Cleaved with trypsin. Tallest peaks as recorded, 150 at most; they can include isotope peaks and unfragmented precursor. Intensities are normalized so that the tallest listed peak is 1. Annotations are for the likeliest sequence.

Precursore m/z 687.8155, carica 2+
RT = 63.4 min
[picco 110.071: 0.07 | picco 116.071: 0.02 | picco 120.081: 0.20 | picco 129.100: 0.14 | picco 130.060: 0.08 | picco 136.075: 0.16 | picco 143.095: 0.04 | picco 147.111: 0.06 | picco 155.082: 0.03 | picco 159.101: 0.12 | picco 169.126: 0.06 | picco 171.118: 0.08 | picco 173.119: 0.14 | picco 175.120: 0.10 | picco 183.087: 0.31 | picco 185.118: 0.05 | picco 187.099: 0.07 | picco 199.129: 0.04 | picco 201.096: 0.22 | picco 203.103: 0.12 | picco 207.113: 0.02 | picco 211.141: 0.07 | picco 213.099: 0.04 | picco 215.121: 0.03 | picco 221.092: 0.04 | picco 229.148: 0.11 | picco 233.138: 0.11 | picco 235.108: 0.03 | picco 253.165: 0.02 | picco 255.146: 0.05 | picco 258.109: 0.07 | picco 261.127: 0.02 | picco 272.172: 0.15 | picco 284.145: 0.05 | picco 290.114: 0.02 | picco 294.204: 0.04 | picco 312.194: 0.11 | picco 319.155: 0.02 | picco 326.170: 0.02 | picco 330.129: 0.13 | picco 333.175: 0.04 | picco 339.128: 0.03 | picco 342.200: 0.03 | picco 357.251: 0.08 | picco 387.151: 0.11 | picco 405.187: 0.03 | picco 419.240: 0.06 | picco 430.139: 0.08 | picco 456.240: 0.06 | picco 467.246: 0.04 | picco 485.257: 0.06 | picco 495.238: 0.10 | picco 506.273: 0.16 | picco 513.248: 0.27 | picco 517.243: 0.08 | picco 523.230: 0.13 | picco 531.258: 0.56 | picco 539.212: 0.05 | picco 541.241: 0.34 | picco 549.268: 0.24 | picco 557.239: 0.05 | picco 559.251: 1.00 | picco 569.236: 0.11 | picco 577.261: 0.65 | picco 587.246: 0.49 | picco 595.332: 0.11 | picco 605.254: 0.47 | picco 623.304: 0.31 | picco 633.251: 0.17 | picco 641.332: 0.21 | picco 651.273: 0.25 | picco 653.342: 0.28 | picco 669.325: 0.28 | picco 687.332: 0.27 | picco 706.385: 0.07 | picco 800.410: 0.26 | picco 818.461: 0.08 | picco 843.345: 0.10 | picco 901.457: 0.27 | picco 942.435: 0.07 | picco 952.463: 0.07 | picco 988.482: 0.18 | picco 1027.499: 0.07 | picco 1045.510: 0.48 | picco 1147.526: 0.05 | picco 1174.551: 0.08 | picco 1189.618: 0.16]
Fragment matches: 120.081 [immonium F]; 175.120 [y(1)]; 255.146 [y(2)-NH3]; 258.109 [int. AEG]; 272.172 [y(2)]; 330.129 [b(3)]; 387.151 [b(4)]; 419.240 [y(3)]; 506.273 [y(4)]; 623.304 [y(11)++]; 653.342 [y(5)]; 800.410 [y(6)]; 901.457 [y(7)]; 988.482 [y(8)]; 1027.499 [y(9)-H2O]; 1045.510 [y(9)]; 1174.551 [y(10)]
Rank 1: [Acetyl]-SAEGSTFFSFPR - very likely
Mods: acetylation on the N-terminus
Molecular formula: C63H87N15O20
Monoisotopic mass: 1373.6252 Da
Precursor mass error: -6.3 ppm
Explained intensity: 24%
Measured neutral mass: 1373.616 Da